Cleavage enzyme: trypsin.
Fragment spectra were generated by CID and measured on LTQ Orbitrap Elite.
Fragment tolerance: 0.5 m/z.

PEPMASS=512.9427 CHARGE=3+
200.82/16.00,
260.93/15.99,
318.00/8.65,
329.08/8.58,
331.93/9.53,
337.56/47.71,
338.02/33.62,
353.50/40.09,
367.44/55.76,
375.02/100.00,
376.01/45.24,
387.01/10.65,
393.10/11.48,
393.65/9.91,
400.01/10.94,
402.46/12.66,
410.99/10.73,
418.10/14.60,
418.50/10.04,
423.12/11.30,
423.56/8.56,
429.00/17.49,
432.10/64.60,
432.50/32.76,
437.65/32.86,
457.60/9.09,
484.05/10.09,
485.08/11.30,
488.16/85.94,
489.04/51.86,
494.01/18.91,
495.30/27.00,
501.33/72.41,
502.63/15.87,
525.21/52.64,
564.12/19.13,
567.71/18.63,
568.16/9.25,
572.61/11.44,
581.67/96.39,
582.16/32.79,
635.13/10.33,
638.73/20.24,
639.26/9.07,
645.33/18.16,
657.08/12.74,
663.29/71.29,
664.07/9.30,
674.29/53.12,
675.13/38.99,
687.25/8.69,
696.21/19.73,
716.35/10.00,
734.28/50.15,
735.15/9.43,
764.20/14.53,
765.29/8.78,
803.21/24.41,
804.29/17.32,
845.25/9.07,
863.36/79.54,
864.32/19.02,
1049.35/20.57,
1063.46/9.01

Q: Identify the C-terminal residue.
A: Lysine (K).

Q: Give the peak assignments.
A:
  260.93 y2 +NK
  375.02 y3 +N
  488.16 y4 +L
  674.29 y5 +W
  337.56 y5 2+
  803.21 y6 +E
  437.65 y7 2+ +A
  564.12 b5
  663.29 b6 +V
  331.93 b6 2+
  734.28 b7 +A
  367.44 b7 2+
  863.36 b8 +E
  432.10 b8 2+
  1049.35 b9 +W
  525.21 b9 2+
  581.67 b10 2+ +L
  638.73 b11 2+ +N
  696.21 b12 2+ +N
  423.12 b8-H2O 2+
  735.15 b7 isotope
  864.32 b8 isotope

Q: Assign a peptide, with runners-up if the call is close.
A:
#1 EHILAVAEWLNNK, confident

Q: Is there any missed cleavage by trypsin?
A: Count: 0.

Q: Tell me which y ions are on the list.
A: y2, y3, y4, y5, y6 and y7.